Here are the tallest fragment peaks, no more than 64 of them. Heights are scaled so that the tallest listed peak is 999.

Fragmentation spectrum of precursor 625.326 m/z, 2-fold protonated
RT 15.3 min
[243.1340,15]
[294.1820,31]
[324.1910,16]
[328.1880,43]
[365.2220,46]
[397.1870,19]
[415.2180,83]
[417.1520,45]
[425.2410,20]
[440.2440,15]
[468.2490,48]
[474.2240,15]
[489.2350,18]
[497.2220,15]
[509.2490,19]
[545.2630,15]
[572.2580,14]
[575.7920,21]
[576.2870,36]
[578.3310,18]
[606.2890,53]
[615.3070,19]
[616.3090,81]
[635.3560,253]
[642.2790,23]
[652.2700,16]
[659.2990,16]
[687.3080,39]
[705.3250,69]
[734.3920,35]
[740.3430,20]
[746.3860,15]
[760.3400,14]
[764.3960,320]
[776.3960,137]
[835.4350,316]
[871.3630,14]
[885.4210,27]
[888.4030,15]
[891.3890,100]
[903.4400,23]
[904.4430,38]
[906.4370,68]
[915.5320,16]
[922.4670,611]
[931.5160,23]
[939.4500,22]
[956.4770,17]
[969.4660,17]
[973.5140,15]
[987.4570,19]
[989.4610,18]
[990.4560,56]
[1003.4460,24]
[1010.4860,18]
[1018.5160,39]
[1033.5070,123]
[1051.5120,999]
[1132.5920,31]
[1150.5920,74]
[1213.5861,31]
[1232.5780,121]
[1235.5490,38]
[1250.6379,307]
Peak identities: 294.1820 (y2+), 365.2220 (y3+), 578.3310 (y5+), 635.3560 (y6+), 764.3960 (y7+), 835.4350 (y8+), 922.4670 (y9+), 1051.5120 (y10+), 1150.5920 (y11+), 575.7920 (y11++), 328.1880 (b3+), 415.2180 (b4+), 615.3070 (b6+), 956.4770 (b10+), 746.3860 (y7-H2O+), 1033.5070 (y10-H2O+), 468.2490 (b5-H2O+), 939.4500 (b10-NH3+)
Candidates:
1. VVESAEGNVAFK (prob. 0.99)
Modifications: none
Monoisotopic mass: 1248.6350 Da
Intensity explained: 63%
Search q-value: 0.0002
Termini: one end was not made by the enzyme
Residues the ladder does not order: N8-V9, F11-K12

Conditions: The biological material was derived from Phytophthora nicotianae. Proteins were digested with trypsin. Acquisition instrument: timsTOF Pro.